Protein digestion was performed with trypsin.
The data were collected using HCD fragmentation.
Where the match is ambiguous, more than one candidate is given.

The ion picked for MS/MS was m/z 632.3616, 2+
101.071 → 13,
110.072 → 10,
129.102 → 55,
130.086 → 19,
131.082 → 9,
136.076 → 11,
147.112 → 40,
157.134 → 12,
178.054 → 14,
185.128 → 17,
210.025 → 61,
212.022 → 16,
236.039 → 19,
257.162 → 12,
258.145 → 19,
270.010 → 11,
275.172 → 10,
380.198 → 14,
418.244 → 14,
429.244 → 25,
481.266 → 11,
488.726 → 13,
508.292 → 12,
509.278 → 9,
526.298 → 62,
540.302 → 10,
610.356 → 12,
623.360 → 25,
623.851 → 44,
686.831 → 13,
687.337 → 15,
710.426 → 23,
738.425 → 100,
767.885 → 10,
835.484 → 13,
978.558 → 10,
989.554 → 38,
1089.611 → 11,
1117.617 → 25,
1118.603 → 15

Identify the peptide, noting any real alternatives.
- IATPRGAAPPGQK (confidence 0.99)

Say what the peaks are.
147.112 -> y1, 275.172 -> y2, 429.244 -> y4, 526.298 -> y5, 978.558 -> y10, 540.302 -> y11++, 185.128 -> b2, 738.425 -> b8, 835.484 -> b9, 418.244 -> b9++, 989.554 -> b11, 1117.617 -> b12, 129.102 -> y1-H2O, 130.086 -> y1-NH3, 257.162 -> y2-H2O, 258.145 -> y2-NH3, 509.278 -> y5-NH3, 481.266 -> y10-NH3++, 157.134 -> a2, 1089.611 -> a12, 623.360 -> precursor-H2O++, 623.851 -> precursor-NH3++, 101.071 -> imm. Q

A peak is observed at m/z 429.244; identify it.
m/z 429.244 corresponds to y4, i.e. the last 4 residues (PGQK), charge 1+.

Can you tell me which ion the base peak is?
At m/z 738.425: b8, corresponding to the first 8 residues (IATPRGAA), charge 1+.

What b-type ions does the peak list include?
b2, b8, b9, b11 and b12.

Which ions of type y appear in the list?
y1, y2, y4, y5, y10 and y11.